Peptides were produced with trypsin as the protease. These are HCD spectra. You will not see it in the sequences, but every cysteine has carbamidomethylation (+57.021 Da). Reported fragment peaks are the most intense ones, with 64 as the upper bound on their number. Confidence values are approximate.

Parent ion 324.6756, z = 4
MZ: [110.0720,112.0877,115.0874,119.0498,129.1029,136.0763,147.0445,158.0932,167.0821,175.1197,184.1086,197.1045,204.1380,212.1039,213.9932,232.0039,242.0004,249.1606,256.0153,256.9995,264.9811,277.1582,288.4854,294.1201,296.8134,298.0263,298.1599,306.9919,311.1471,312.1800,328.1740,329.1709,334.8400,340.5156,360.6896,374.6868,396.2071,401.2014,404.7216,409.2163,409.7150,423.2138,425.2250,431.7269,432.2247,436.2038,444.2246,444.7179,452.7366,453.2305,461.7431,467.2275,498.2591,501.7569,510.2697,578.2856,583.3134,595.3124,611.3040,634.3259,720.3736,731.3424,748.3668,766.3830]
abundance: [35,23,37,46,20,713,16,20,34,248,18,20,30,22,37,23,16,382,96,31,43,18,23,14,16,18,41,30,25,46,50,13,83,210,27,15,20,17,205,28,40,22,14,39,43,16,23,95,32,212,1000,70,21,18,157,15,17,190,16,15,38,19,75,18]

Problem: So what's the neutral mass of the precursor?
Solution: That works out to 1294.673 Da: (m/z − 1.00728) × 4.

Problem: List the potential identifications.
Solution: YIPNGRPWHR (99%)

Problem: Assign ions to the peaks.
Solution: 110.0720 -> imm. H, 112.0877 -> imm. R-NH3, 136.0763 -> imm. Y, 158.0932 -> y(1)-NH3, 175.1197 -> y(1), 184.1086 -> int(PN-CO), 212.1039 -> int(PN), 249.1606 -> a(2), 277.1582 -> b(2), 298.1599 -> y(4)^2, 312.1800 -> y(2), 328.1740 -> int(NGR), 340.5156 -> y(8)^3, 396.2071 -> y(6)-NH3^2, 404.7216 -> y(6)^2, 425.2250 -> int(PNGR), 453.2305 -> y(7)-NH3^2, 461.7431 -> y(7)^2, 498.2591 -> y(3), 501.7569 -> y(8)-NH3^2, 510.2697 -> y(8)^2, 578.2856 -> y(4)-NH3, 595.3124 -> y(4)

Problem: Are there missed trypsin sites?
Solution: Missed cleavages: none.

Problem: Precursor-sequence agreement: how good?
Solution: That is an error of +3.8 ppm, since the calculated m/z is 324.6744.

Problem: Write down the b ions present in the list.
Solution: b2.